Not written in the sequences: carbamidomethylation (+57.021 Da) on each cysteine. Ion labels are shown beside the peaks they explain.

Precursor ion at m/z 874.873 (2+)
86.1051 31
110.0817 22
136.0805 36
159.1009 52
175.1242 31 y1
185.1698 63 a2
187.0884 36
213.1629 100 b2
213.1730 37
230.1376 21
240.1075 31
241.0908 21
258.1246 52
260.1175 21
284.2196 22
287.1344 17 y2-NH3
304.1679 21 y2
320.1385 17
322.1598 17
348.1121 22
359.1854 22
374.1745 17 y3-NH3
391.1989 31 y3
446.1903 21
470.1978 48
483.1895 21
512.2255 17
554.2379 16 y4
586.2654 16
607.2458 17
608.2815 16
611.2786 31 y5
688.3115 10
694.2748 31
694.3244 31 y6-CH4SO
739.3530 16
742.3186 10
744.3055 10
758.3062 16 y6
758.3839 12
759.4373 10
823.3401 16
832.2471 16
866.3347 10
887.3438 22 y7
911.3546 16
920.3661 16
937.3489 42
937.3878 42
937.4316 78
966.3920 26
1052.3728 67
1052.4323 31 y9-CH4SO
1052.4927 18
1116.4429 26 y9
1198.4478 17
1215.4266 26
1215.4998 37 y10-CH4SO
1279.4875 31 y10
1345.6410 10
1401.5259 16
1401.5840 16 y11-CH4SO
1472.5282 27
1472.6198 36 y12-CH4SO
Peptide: VLAWYDNEM[Oxidation]GYSER
Conf.: 0.99
Modifications: oxidation on M9; Calculated monoisotopic mass: 1747.7512 Da; Cleavages seen: 10 of 13; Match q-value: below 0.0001; Residues whose order the peaks leave open: V1-L2, A3-W4, D6-N7

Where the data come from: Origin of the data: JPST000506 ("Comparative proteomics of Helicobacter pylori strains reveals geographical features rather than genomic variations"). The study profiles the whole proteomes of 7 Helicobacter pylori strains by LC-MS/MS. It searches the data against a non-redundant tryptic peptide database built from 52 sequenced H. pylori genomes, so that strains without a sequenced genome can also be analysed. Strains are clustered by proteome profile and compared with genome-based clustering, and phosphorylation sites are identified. Sample conditions: organism: Helicobacter pylori. The protease used was trypsin.